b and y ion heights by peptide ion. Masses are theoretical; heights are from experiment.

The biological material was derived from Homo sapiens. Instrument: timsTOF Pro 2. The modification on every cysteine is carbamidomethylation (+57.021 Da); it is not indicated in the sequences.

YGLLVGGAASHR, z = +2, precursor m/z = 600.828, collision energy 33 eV
#1 221.092; 5.1 = b2
#2 312.178; 2.4 = y2
#3 334.176; 16.4 = b3
#4 399.210; 5.0 = y3
#5 447.260; 14.8 = b4
#6 470.247; 4.5 = y4
#7 541.284; 6.3 = y5
#8 546.329; 3.6 = b5
#9 598.306; 10.5 = y6
#10 603.350; 1.6 = b6
#11 655.327; 100.0 = y7
#12 660.372; 2.5 = b7
#13 754.395; 80.4 = y8
#14 802.446; 2.5 = b9
#15 867.480; 24.2 = y9
#16 980.564; 2.7 = y10
#17 1026.537; 2.2 = b11
#18 1037.585; 6.2 = y11

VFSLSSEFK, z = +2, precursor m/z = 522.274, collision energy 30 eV
#1 247.144; 12.4 = b2
#2 294.181; 19.1 = y2
#3 334.176; 14.1 = b3
#4 423.224; 11.0 = y3
#5 510.256; 23.9 = y4
#6 534.292; 1.7 = b5
#7 597.288; 47.5 = y5
#8 710.372; 24.1 = y6
#9 797.404; 100.0 = y7
#10 897.435; 2.4 = b8
#11 944.472; 28.2 = y8

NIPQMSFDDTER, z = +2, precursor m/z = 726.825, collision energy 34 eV
#1 228.134; 31.6 = b2
#2 405.209; 4.5 = y3
#3 453.246; 14.8 = b4
#4 520.236; 40.6 = y4
#5 584.286; 28.3 = b5
#6 635.263; 35.6 = y5
#7 671.318; 5.3 = b6
#8 782.332; 46.3 = y6
#9 818.387; 20.1 = b7
#10 869.364; 66.0 = y7
#11 1000.404; 16.8 = y8
#12 1048.440; 4.1 = b9
#13 1128.463; 29.1 = y9
#14 1225.515; 100.0 = y10

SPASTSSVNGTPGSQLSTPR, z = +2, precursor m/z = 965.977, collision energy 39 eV
#1 373.219; 100.0 = y3
#2 444.209; 74.0 = b5
#3 942.500; 80.8 = y9
#4 989.453; 52.1 = b11
#5 1214.612; 45.2 = y12
#6 1588.792; 13.7 = y16

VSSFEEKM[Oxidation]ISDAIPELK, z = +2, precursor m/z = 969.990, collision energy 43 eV
#1 486.292; 46.4 = y4
#2 550.251; 100.0 = b5
#3 670.413; 72.6 = y6
#4 785.440; 27.4 = y7
#5 807.388; 53.6 = b7
#6 872.472; 42.8 = y8
#7 1067.508; 27.4 = b9
#8 1132.592; 26.2 = y10
#9 1340.604; 58.3 = b12
#10 1453.688; 26.2 = b13

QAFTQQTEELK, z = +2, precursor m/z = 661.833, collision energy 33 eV
#1 260.197; 51.7 = y2
#2 347.171; 43.1 = b3
#3 389.239; 62.1 = y3
#4 518.282; 49.1 = y4
#5 576.278; 39.6 = b5
#6 619.330; 43.1 = y5
#7 747.388; 9.5 = y6
#8 875.447; 39.6 = y7
#9 934.427; 50.0 = b8
#10 976.495; 44.8 = y8
#11 1123.563; 100.0 = y9
#12 1194.600; 34.5 = y10

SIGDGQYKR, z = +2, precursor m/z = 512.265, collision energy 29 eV
#1 303.214; 10.4 = y2
#2 466.277; 12.6 = y3
#3 558.252; 7.4 = b6
#4 594.336; 10.6 = y4
#5 651.357; 20.5 = y5
#6 766.384; 9.0 = y6
#7 823.406; 100.0 = y7
#8 936.490; 1.7 = y8

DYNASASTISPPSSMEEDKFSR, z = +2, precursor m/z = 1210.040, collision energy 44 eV
#1 464.178; 34.2 = b4
#2 709.279; 97.4 = b7
#3 1128.499; 68.4 = y9
#4 1291.580; 13.2 = b13
#5 1312.584; 100.0 = y11

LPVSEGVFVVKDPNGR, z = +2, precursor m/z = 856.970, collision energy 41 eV
#1 397.245; 38.9 = b4
#2 443.236; 75.0 = y4
#3 526.287; 100.0 = b5
#4 558.263; 73.6 = y5
#5 583.309; 62.5 = b6
#6 682.377; 76.4 = b7
#7 785.426; 88.9 = y7
#8 829.445; 69.4 = b8
#9 884.495; 30.6 = y8
#10 1027.582; 48.6 = b10
#11 1031.563; 91.7 = y9
#12 1270.704; 98.6 = b12
#13 1316.696; 72.2 = y12

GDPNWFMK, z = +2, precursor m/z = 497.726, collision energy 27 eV
#1 270.108; 5.8 = b3
#2 278.153; 14.8 = y2
#3 384.151; 19.5 = b4
#4 425.222; 5.8 = y3
#5 570.231; 14.8 = b5
#6 611.301; 39.3 = y4
#7 725.344; 54.1 = y5
#8 822.397; 100.0 = y6
#9 848.340; 6.9 = b7
#10 937.424; 2.9 = y7